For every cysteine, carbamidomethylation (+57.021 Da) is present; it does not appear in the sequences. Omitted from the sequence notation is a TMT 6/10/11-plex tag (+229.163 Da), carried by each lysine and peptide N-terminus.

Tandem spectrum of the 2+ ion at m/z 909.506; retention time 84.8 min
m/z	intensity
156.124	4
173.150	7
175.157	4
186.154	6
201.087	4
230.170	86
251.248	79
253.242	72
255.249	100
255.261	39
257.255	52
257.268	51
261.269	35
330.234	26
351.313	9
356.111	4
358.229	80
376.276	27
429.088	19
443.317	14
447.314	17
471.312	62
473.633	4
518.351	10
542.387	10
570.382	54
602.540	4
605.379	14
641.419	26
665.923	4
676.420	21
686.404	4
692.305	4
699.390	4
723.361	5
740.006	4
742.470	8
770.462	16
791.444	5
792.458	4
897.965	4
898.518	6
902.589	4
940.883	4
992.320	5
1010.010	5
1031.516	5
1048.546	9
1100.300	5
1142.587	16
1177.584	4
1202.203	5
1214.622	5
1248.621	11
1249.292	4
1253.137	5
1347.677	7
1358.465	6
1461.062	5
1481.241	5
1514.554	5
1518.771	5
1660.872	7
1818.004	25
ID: QLVAEQEDASAAK - almost certain, 99%
PTMs: only the fixed ones
Elemental formula: C72[13C]8H134N18[15N]2O27
Theoretical neutral mass: 1816.9936 Da
Residues whose order the peaks leave open: none
Peak annotations: {"intact tag": 230.170, "a1": 330.234, "b1": 358.229, "y1": 376.276, "a2": 443.317, "y2": 447.314, "b2": 471.312, "y3": 518.351, "a3": 542.387, "b3": 570.382, "y4": 605.379, "b4": 641.419, "y5": 676.420, "a5": 742.470, "b5": 770.462, "y6": 791.444, "b6": 898.518, "y8-NH3": 1031.516, "y8": 1048.546, "b8": 1142.587, "y9": 1177.584, "y10": 1248.621, "y11": 1347.677, "precursor": 1818.004}

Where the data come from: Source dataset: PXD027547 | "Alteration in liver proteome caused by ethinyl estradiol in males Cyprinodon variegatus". Sample species: Cyprinodon variegatus. Experimental condition: run type: fraction series; material: liver; sex: male; TMT mix: 5 ethinyl estradiol 100 ng/L pools and 5 solvent control (DMSO) pools; time: 7 days exposure. Digestion enzyme: trypsin. The data come from LTQ Orbitrap Elite.